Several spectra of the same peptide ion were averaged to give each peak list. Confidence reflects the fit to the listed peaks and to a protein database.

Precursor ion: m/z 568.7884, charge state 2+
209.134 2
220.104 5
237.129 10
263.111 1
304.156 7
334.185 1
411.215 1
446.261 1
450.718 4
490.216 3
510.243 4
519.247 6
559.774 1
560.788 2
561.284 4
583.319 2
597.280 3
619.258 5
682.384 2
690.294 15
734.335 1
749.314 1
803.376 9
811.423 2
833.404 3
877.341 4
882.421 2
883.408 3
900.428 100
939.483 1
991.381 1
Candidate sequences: {"VHPIAEADER": "99%"}
Formula: C48H77N15O17 | Calculated monoisotopic mass: 1135.5622 Da | Order taken from the database: A7-D8, E9-R10
Identified fragments: 900.428 is y8, 690.294 is y6, 237.129 is b2, 803.376 is y7, 304.156 is y2, 519.247 is y9 2+, 619.258 is y5, 450.718 is y8 2+, 510.243 is y9-H2O 2+, 597.280 is internal PIAEAD, 490.216 is y4, 883.408 is y8-NH3, 833.404 is b8, 209.134 is a2, 882.421 is y8-H2O, 559.774 is precursor-H2O 2+, 334.185 is b3, 411.215 is internal PIAE

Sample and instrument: Species: Zea mays. The data were collected using CID fragmentation.